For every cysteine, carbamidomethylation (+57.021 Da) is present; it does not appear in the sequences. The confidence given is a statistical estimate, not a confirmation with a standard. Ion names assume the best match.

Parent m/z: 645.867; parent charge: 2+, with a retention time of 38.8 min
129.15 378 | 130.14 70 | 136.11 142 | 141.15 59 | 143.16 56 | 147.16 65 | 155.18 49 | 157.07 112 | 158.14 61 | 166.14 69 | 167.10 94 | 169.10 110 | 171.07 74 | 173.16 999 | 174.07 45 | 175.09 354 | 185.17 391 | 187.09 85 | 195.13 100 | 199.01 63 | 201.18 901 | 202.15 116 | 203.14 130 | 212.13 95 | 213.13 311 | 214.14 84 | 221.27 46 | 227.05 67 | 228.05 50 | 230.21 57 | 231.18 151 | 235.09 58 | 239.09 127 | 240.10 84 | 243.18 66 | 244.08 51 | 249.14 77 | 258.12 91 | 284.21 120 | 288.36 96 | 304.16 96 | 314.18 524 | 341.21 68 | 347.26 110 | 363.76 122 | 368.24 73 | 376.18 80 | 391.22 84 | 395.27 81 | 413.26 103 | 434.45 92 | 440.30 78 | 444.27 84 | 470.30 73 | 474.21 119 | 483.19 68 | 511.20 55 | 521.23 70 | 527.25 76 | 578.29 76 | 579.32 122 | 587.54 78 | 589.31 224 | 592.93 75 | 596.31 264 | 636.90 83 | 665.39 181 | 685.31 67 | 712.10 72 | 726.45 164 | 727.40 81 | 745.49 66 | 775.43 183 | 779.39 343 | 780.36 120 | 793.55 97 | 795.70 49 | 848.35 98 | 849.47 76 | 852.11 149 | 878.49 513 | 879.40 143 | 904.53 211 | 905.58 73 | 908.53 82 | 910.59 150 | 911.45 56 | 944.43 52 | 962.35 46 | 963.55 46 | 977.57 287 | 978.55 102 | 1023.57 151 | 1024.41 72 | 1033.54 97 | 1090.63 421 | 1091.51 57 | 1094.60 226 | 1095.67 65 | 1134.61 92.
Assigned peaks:
147.16	y1
347.26	y3
521.23	y5
578.29	y6
665.39	y7
779.39	y8
878.49	y9
977.57	y10
1090.63	y11
201.18	b2
314.18	b3
413.26	b4
944.43	b10
129.15	y1-H2O
243.18	y2-NH3
395.27	b4-H2O
173.16	a2
636.90	precursor-H2O++
780.36	y8 isotope
879.40	y9 isotope
978.55	y10 isotope
1091.51	y11 isotope
Proposed peptides:
- TVLVVNSGSSSLK 0.99
Elemental formula: C55H99N15O20; Calculated mass: 1289.7191 Da; Intensity explained: 41%; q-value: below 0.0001; Taxon: Mycolicibacterium smegmatis; Neutral mass: 1289.719 Da; Residues whose order the peaks leave open: T1-V2, S11-L12

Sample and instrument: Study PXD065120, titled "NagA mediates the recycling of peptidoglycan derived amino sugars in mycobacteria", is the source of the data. Sample: Mycolicibacterium smegmatis. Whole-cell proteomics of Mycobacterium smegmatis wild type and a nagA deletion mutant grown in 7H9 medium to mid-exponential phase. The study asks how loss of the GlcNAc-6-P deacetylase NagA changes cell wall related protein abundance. Sample details: material: whole cells; medium: Middlebrook 7H9; time: mid-exponential phase (OD600 0.8); genotype: wild type. The protein sample was treated with trypsin for digestion. The spectra were recorded on Orbitrap Fusion. Low-resolution MS/MS; allow 0.5 m/z on fragment masses.